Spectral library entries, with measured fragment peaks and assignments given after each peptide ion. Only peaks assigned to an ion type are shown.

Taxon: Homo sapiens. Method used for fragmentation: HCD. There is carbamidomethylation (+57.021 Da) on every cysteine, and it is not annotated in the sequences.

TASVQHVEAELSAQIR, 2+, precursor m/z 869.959
[1380.72,17%] [y12]
[1252.66,55%] [y11]
[1115.60,67%] [y10]
[1016.53,100%] [y9]
[887.49,35%] [y8]
[861.44,35%] [p-NH3 2+]
[860.95,21%] [p-H2O 2+]
[852.42,18%] [b8]
[816.46,15%] [y7]
[783.92,19%] [y14 2+]
[723.38,32%] [b7]
[687.41,23%] [y6]
[681.86,34%] [y12-H2O 2+]
[626.83,34%] [y11 2+]
[624.31,30%] [b6]
[574.33,16%] [y5]
[341.18,22%] [b4-H2O]
[260.12,21%] [b3]
[242.11,25%] [b3-H2O]
[175.12,34%] [y1]
Estimated probability: 0.99